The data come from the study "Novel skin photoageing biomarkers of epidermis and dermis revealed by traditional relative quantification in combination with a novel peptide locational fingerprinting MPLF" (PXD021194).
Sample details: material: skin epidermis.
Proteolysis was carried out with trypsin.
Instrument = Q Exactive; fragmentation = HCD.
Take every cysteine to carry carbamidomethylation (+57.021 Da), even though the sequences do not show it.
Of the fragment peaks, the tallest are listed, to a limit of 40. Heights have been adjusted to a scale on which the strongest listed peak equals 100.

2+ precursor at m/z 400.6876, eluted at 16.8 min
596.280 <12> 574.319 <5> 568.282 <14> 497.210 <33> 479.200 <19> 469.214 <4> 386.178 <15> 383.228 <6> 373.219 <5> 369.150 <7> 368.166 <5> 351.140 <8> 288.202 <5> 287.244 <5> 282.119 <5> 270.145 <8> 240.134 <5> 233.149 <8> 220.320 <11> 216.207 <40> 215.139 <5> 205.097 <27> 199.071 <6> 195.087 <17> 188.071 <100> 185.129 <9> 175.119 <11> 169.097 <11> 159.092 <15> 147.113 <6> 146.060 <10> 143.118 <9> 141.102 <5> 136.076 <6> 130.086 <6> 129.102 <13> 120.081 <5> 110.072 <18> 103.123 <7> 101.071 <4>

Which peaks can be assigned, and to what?
497.210: b5
205.097: y1
479.200: b5-H2O
110.072: immonium H
195.087: b2
159.092: immonium W
568.282: a6
596.280: b6
351.140: b4-H2O
369.150: b4
282.119: b3
101.071: immonium Q
469.214: a5

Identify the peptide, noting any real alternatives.
HGSSQVW
Certainty: 99%
Close rivals: n/a

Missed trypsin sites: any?
None present.